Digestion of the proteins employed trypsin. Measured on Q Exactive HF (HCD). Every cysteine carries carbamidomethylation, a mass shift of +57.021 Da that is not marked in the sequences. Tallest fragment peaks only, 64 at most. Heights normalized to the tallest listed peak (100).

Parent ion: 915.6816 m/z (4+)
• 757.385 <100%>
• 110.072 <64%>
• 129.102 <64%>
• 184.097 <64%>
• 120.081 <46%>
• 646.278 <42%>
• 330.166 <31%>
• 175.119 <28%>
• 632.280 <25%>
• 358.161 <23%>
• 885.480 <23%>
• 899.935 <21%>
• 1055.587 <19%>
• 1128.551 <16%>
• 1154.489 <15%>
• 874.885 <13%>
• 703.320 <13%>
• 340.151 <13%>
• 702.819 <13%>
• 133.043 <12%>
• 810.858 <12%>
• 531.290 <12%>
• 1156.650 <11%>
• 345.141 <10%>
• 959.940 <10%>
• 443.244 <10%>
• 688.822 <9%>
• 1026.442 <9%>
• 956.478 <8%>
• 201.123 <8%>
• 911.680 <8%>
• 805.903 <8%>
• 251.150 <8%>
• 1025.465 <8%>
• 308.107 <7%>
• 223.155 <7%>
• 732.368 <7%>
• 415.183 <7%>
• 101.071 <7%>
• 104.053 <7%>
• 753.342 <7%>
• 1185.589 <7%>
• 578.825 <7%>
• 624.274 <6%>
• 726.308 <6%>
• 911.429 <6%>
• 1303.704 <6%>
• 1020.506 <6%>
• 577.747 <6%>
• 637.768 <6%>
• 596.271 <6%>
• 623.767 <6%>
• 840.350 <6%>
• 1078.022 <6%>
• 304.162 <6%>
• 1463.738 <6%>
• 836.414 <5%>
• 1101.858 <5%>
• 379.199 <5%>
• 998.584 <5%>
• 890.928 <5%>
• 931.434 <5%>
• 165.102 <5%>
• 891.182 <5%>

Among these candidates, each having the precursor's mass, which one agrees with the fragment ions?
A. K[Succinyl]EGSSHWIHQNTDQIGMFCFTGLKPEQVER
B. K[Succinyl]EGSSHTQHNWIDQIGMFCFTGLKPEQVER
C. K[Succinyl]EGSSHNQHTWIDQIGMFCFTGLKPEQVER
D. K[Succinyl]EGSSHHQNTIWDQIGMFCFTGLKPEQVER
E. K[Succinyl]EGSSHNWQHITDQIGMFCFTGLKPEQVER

K[Succinyl]EGSSHNWQHITDQIGMFCFTGLKPEQVER, candidate E.

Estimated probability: 0.99
Peak annotations: [(101.071, "imm. Q"), (104.053, "imm. M"), (110.072, "imm. H"), (120.081, "imm. F"), (133.043, "imm. C(cam)"), (175.119, "y1+"), (201.123, "a1+"), (223.155, "internal HI-CO"), (251.150, "internal HI"), (304.162, "y2+"), (308.107, "internal FC"), (330.166, "a2+"), (340.151, "b2-H2O+"), (345.141, "internal TDQ"), (358.161, "b2+"), (379.199, "y6++"), (415.183, "b3+"), (443.244, "y7++"), (531.290, "y4+"), (577.747, "b9++"), (578.825, "y10++"), (637.768, "b10-NH3++"), (646.278, "b10++"), (702.819, "b11++"), (703.320, "b11++ isotope"), (726.308, "b6+"), (732.368, "y12++"), (753.342, "b12++"), (757.385, "y6+"), (805.903, "y13++"), (810.858, "b13++"), (840.350, "b7+"), (874.885, "b14++"), (885.480, "y7+"), (890.928, "y15-H2O++"), (899.935, "y15++"), (911.429, "precursor-NH3++++"), (911.680, "precursor-NH3++++ isotope"), (931.434, "b15++"), (956.478, "y16++"), (959.940, "b16++"), (1020.506, "y17++"), (1025.465, "b17++"), (1055.587, "y9+"), (1078.022, "y18++"), (1128.551, "y19++"), (1154.489, "b9+"), (1303.704, "y11+"), (1463.738, "y12+")]